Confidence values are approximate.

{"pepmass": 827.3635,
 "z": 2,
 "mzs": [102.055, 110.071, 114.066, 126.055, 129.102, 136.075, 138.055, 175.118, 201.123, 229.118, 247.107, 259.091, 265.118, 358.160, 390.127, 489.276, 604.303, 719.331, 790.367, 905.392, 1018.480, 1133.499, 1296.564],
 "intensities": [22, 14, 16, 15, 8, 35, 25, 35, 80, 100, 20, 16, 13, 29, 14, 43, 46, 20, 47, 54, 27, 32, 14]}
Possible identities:
  VEEYDLDADDINSR [near certain, 99%]
Mods: none; Chemical formula: C68H104N18O30; Calculated mass: 1652.7166 Da; Precursor mass error: -2.5 ppm; Explained intensity: 83%; Bond coverage: 10 of 13; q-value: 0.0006; From protein: Aquaporin-1 (Aqp1, P29975); Position in protein: 250-263; Protein's organism: Rattus norvegicus; Specificity: one end was not made by the enzyme
Explained peaks: 102.055 imm. E; 136.075 imm. Y; 175.118 y1; 201.123 a2; 229.118 b2; 259.091 internal EE; 358.160 b3; 489.276 y4; 604.303 y5; 719.331 y6; 790.367 y7; 905.392 y8; 1018.480 y9; 1133.499 y10; 1296.564 y11

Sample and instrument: Derived from Rattus norvegicus. Sample conditions: method: nanoLC-MS/MS, data-dependent acquisition, label-free. The proteins were cleaved with trypsin.